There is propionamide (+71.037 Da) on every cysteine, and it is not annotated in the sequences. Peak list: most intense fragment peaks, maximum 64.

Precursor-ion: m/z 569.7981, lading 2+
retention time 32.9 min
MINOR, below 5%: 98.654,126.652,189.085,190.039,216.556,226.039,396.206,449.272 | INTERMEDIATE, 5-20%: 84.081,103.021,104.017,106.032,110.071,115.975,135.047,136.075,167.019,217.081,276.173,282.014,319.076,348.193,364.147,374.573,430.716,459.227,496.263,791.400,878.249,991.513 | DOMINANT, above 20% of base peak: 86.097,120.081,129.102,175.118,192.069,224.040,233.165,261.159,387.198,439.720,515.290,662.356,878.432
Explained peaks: 84.08: Imm-K-NH3, 86.10: Imm-L/I, 120.08: Imm-F, 175.12: y1, 189.09: SE-CO internal, 217.08: SE internal, 233.17: a2, 261.16: b2, 348.19: b3, 364.15: SEF internal, 387.20: y3, 396.21: y6 2+, 430.72: y7-H2O 2+, 439.72: y7 2+, 459.23: b4-H2O, 496.26: y8 2+, 515.29: y4, 662.36: y5, 791.40: y6, 878.43: y7, 991.51: y8
Best hit: FLSEFKPDR 99%
Modified residues: none; Chemical formula: C53H79N13O15; Calculated mass: 1137.5819 Da; Intensity explained: 70%; Cleavages seen: 7 of 8; Source protein: Rho GTPase-activating protein 36 (Arhgap36, B1AUC7); Residues: 64-72; Species: Mus musculus; Measured neutral mass: 1137.582 Da

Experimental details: This sample is of Mus musculus origin. Conditions of this sample: strain: NIH-3T3; material: fibroblast cells; treatment: retroviral transduction of ARHGAP36-LAP; time: 24 hours after transduction; medium: DMEM with 10% calf serum; extract: LAP tandem affinity purification (anti-GFP and S-protein beads), on-bead digest. The protein sample was treated with trypsin for digestion.